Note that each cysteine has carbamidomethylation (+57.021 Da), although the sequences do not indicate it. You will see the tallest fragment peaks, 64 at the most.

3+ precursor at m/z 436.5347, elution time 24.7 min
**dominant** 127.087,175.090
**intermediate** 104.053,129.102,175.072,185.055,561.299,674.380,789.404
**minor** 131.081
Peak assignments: y4 (561.299) | y5 +L (674.380) | y6 +D (789.404) | y1-H2O (129.102) | a2 (175.090) | M immonium (104.053)
Possible peptides: {"AMDSNDLEREK": "90%"}
Modifications: none
Molecular formula: C51H86N16O22S
Calculated monoisotopic mass: 1306.5823 Da
Error: -0.0 ppm
Intensity explained: 38%
Backbone bonds with an ion: 3 of 10
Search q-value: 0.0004
Measured neutral mass: 1306.582 Da

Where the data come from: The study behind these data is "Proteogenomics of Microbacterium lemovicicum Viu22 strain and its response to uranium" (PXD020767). The sample was sourced from Microbacterium sp. LEw-1055. Experimental condition: strain: Viu22. The protein sample was treated with trypsin for digestion. Spectra from Q Exactive HF.